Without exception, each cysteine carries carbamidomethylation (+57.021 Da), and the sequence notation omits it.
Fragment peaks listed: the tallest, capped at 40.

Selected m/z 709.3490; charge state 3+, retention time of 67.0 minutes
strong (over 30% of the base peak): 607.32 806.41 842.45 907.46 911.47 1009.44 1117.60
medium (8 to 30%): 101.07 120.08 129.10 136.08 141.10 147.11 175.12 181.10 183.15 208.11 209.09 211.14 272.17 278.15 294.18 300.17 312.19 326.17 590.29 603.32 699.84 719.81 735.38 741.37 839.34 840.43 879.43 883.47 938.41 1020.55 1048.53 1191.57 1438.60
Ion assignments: 101.07 -> Imm-Q, 136.08 -> Imm-Y, 175.12 -> y1+, 183.15 -> int(PL-CO), 211.14 -> int(PL), 294.18 -> int(PLT-H2O), 312.19 -> int(PLT), 590.29 -> y5-NH3+, 607.32 -> y5+, 735.38 -> y6+, 741.37 -> b7-H3PO4+, 806.41 -> y7+, 839.34 -> b7+, 840.43 -> b8-H3PO4+, 907.46 -> y8+, 911.47 -> b9-H3PO4+, 938.41 -> b8+, 1009.44 -> b9+, 1020.55 -> y9+, 1117.60 -> y10+
Possible identities:
- S[Phospho]PPRASYVAPLTAQPATYR 80%
- SPPRAS[Phospho]YVAPLTAQPATYR 10%
Positional isomers that this scan does not fully resolve.
Source protein: RNA-binding protein 14 (RBM14, Q96PK6)
Location: 220-238
Organism: Homo sapiens
Measured neutral mass: 2125.025 Da

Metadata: The material is from Homo sapiens. The sample: strain: HEK293T; material: cells, streptavidin pull-down of biotinylated proteins; treatment: biotin; dose: 500 µM biotin; time: 3 h biotin labelling; medium: DMEM with 10% fetal bovine serum. Proteins were cut into peptides with trypsin. Which instrument and fragmentation? LTQ Orbitrap Velos and HCD.